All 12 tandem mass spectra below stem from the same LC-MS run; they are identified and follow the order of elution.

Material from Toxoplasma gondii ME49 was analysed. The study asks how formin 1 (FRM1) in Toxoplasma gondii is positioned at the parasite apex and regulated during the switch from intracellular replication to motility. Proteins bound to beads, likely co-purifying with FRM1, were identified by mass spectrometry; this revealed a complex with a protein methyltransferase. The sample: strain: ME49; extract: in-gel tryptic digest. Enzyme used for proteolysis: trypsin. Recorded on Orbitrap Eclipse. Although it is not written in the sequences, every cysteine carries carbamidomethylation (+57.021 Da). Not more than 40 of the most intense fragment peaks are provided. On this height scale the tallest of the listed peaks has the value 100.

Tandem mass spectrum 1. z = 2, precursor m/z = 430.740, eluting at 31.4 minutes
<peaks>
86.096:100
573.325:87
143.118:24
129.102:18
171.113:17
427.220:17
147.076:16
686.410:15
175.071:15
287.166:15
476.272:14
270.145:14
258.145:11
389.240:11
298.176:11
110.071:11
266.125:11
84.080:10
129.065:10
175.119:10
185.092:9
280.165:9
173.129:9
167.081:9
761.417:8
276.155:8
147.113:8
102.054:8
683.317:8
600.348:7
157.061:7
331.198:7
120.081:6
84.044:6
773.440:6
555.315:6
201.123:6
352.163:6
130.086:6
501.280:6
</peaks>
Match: SSLPSLEK (very strong, 99%)
Annotated peaks:
ion	m/z
E-H2O immonium	84.044
K-NH3 immonium	84.080
L/I immonium	86.096
E immonium	102.054
y(1)-H2O	129.102
y(1)-NH3	130.086
a(2)	147.076
y(1)	147.113
b(2)-H2O	157.061
internal PS-H2O	167.081
internal SL-CO	173.129
b(2)	175.071
internal PS	185.092
internal SL	201.123
y(2)-H2O	258.145
b(3)-H2O	270.145
y(2)	276.155
internal SLP-H2O	280.165
y(5)(2+)	287.166
internal SLP	298.176
y(3)	389.240
internal PSLE	427.220
y(4)	476.272
y(5)-H2O	555.315
y(5)	573.325
y(6)	686.410
y(7)	773.440

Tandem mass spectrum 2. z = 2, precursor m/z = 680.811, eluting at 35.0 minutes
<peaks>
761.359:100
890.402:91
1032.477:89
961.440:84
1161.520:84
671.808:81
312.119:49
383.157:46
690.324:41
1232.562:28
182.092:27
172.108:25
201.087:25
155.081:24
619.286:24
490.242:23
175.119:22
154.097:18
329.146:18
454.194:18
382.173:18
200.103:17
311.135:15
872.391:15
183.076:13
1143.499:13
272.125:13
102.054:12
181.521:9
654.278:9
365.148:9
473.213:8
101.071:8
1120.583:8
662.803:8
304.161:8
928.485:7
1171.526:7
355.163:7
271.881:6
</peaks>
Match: QAEAAEAAEWER (very strong, 99%)
Annotated peaks:
ion	m/z
a(1)	101.071
E immonium	102.054
a(2)	172.108
y(1)	175.119
b(2)-H2O	182.092
b(2)-NH3	183.076
b(2)	200.103
internal AE	201.087
internal AEA	272.125
y(2)	304.161
b(3)-H2O	311.135
b(3)-NH3	312.119
b(3)	329.146
b(4)-H2O	382.173
b(4)-NH3	383.157
b(5)-NH3	454.194
y(3)-NH3	473.213
y(3)	490.242
y(4)	619.286
b(7)-NH3	654.278
parent-H2O(2+)	671.808
y(5)	690.324
y(6)	761.359
y(7)-H2O	872.391
y(7)	890.402
y(8)	961.440
y(9)	1032.477
y(10)-H2O	1143.499
y(10)	1161.520
y(11)	1232.562

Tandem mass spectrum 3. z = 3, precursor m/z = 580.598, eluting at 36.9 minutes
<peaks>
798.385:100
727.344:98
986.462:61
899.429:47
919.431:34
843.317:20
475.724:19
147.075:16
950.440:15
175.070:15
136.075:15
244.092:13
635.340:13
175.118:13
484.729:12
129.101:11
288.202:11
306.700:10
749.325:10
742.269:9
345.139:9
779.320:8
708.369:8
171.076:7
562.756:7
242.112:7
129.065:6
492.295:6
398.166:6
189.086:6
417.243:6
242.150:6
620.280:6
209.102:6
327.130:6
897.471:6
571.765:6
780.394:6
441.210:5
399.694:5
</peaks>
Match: KYITEYVTCQM(+15.99)CK (strong, 90%)
Annotated peaks:
ion	m/z
y(1)-H2O	129.101
Y immonium	136.075
b(5)	635.340
y(5)	742.269
y(6)-CH4SO	779.320
b(6)-H2O	780.394
y(6)	843.317
b(7)	897.471

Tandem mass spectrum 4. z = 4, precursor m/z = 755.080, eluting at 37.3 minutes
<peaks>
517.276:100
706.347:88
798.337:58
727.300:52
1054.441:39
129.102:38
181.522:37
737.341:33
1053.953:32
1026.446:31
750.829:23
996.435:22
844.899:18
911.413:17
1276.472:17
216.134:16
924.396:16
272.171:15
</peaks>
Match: NRDPEDALDGSCDVHMEEGSASKPTGSR (strong, 90%)
Annotated peaks:
ion	m/z
internal SK	216.134
y(5)	517.276
b(6)	727.300
y(14)(2+)	737.341
parent-NH3(4+)	750.829
b(7)	798.337
b(8)	911.413
y(17)(2+)	924.396
y(19)(2+)	996.435
b(9)	1026.446
y(20)(2+)	1053.953

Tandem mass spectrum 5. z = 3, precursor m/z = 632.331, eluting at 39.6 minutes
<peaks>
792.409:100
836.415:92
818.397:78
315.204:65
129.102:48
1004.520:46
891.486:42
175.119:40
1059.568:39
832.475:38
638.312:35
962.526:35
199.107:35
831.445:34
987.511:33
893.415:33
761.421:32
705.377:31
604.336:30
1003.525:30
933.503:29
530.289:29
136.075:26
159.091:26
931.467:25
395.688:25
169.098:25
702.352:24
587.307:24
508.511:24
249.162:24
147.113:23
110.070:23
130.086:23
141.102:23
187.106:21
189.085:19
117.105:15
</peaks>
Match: SPTPSPAPTPAVSTSTTPAK (strong, 90%)
Annotated peaks:
ion	m/z
y(1)-H2O	129.102
y(1)-NH3	130.086
internal PA-CO	141.102
y(1)	147.113
internal PA	169.098
internal VS	187.106
internal PT	199.107
y(3)	315.204
y(11)(2+)	530.289
y(6)-NH3	587.307
y(6)	604.336
b(7)	638.312
y(7)	705.377
y(8)	792.409
b(9)-H2O	818.397
b(9)	836.415
y(9)	891.486
y(10)	962.526
b(11)	1004.520
y(11)	1059.568

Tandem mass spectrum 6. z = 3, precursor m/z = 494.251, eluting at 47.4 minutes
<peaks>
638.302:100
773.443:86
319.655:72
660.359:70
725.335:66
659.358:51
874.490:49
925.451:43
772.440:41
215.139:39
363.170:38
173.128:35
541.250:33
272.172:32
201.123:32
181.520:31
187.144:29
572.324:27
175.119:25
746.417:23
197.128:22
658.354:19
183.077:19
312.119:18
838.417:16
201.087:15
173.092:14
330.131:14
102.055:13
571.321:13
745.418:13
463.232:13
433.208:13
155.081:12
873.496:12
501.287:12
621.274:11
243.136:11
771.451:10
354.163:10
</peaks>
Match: EAELISLSPGGHDR (very strong, 99%)
Annotated peaks:
ion	m/z
a(1)	102.055
internal PG	155.081
a(2)	173.092
internal IS-CO	173.128
y(1)	175.119
b(2)-H2O	183.077
b(2)	201.087
internal IS	201.123
internal EL-CO	215.139
internal EL	243.136
b(3)-H2O	312.119
y(6)(2+)	319.655
b(3)	330.131
y(7)-H2O(2+)	354.163
y(7)(2+)	363.170
y(9)(2+)	463.232
y(5)	541.250
y(6)-NH3	621.274
y(6)	638.302
y(7)	725.335
y(8)	838.417
y(9)	925.451

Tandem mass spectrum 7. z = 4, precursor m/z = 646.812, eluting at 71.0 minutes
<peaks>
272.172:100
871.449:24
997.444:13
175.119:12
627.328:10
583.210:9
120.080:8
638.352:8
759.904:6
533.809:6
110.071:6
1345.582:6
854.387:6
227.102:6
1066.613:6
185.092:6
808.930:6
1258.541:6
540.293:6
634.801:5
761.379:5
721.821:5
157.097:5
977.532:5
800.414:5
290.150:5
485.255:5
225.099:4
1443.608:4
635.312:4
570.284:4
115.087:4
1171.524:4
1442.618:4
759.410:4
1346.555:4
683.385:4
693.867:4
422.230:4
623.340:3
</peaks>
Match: AAFLHSPFPSSSSPAFVHASDGDPR (strong, 90%)
Annotated peaks:
ion	m/z
H immonium	110.071
a(2)	115.087
F immonium	120.080
internal SP-CO	157.097
y(1)	175.119
internal SP	185.092
internal HS	225.099
y(2)	272.172
b(3)	290.150
b(5)	540.293
b(6)	627.328
y(12)(2+)	634.801
y(8)	854.387
b(8)	871.449

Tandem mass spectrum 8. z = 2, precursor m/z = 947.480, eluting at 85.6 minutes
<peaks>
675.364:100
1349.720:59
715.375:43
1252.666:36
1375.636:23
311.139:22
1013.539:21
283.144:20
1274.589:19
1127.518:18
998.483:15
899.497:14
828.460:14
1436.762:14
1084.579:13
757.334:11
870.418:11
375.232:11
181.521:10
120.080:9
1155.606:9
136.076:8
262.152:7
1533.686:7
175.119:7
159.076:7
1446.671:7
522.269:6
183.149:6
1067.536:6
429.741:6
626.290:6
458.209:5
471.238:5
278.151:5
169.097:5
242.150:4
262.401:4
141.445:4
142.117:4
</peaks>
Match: FYFSPPAANALPQDSLR (very strong, 99%)
Annotated peaks:
ion	m/z
F immonium	120.080
Y immonium	136.076
internal PA	169.097
y(1)	175.119
a(2)	283.144
b(2)	311.139
y(3)	375.232
b(3)	458.209
internal PPAANA	522.269
y(13)(2+)	675.364
y(6)	715.375
y(7)	828.460
y(8)	899.497
y(9)	1013.539
y(10)	1084.579
y(11)	1155.606
y(12)	1252.666
y(13)	1349.720
y(14)	1436.762

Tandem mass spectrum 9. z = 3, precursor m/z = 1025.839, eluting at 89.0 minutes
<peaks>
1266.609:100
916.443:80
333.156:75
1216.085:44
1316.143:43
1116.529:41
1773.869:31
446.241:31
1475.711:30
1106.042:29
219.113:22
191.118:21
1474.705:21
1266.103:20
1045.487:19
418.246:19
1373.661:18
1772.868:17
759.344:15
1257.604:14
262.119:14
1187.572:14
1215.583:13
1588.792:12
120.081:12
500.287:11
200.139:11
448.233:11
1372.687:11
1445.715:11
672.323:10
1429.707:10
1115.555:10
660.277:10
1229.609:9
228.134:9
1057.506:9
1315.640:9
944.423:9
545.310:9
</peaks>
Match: AFNLVTGYGSGHVGQITGSIAEPFSHSWR (very strong, 99%)
Annotated peaks:
ion	m/z
F immonium	120.081
a(2)	191.118
internal NL-CO	200.139
b(2)	219.113
internal NL	228.134
internal FN	262.119
b(3)	333.156
a(4)	418.246
b(4)	446.241
y(3)	448.233
b(5)	545.310
y(5)	672.323
y(7)	916.443
y(8)	1045.487
y(9)	1116.529
y(23)(2+)	1215.583
y(10)	1229.609
y(24)-NH3(2+)	1257.604
y(24)(2+)	1266.103
y(25)(2+)	1315.640
y(12)	1373.661
y(13)	1474.705
y(13)+i	1475.711
y(16)	1772.868
y(16)+i	1773.869

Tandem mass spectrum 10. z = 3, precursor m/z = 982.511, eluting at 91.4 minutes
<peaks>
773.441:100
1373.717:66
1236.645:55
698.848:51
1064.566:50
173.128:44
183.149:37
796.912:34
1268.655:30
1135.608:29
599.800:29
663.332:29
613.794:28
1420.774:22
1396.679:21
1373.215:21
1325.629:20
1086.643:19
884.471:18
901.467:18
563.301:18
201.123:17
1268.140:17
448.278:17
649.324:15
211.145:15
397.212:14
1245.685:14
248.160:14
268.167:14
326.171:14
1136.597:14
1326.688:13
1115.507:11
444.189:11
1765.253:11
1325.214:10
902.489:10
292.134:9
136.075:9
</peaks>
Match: TVPIGEETERQWVAITAYQPIDTVTK (strong, 90%)
Annotated peaks:
ion	m/z
Y immonium	136.075
a(2)	173.128
internal PI-CO	183.149
b(2)	201.123
internal PI	211.145
y(2)	248.160
internal PIG	268.167
internal PID	326.171
internal PIGE	397.212
y(4)	448.278
y(5)	563.301
y(7)	773.441
y(8)-NH3	884.471
y(9)	1064.566
y(10)	1135.608
y(11)	1236.645
y(22)(2+)	1268.140
y(24)(2+)	1373.215
y(13)	1420.774

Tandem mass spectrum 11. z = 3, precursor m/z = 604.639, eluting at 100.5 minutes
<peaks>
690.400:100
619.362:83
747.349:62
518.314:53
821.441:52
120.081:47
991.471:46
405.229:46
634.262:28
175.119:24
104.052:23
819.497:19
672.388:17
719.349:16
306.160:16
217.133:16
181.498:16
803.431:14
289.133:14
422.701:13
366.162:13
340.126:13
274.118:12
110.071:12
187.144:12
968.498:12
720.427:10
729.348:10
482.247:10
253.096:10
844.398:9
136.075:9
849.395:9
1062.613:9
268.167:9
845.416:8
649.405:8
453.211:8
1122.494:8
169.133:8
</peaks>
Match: FFSHDLPFMATLVMR (very strong, 99%)
Annotated peaks:
ion	m/z
M immonium	104.052
H immonium	110.071
F immonium	120.081
y(1)	175.119
internal HD	253.096
y(2)-NH3	289.133
y(2)	306.160
internal SHD	340.126
y(3)	405.229
b(7)(2+)	422.701
internal SHDL	453.211
y(4)	518.314
y(5)	619.362
b(5)	634.262
y(6)-H2O	672.388
y(6)	690.400
a(6)	719.349
b(6)-H2O	729.348
b(6)	747.349
y(7)-H2O	803.431
y(7)	821.441
b(7)	844.398
y(8)	968.498
b(8)	991.471
b(9)	1122.494

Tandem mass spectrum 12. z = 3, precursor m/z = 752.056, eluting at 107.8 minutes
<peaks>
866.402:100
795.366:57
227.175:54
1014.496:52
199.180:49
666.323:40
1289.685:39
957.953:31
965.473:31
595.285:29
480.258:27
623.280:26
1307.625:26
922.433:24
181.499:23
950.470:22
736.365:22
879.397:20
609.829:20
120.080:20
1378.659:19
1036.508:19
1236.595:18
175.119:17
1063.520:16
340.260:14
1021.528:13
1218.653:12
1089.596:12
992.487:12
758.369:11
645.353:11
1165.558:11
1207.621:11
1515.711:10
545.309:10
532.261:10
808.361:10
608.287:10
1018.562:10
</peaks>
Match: LLLAGEAAHAAAEAVAEADSFAR (very strong, 99%)
Annotated peaks:
ion	m/z
F immonium	120.080
y(1)	175.119
a(2)	199.180
b(2)	227.175
b(3)	340.260
y(4)	480.258
b(12)(2+)	545.309
y(5)	595.285
b(13)(2+)	609.829
b(14)(2+)	645.353
y(6)	666.323
y(15)(2+)	758.369
y(7)	795.366
y(8)	866.402
y(19)(2+)	922.433
y(20)(2+)	957.953
y(9)	965.473
y(21)(2+)	1014.496
b(11)	1018.562
y(10)	1036.508
b(12)	1089.596
y(11)	1165.558
b(13)	1218.653
y(12)	1236.595
b(14)	1289.685
y(13)	1307.625
y(14)	1378.659
y(15)	1515.711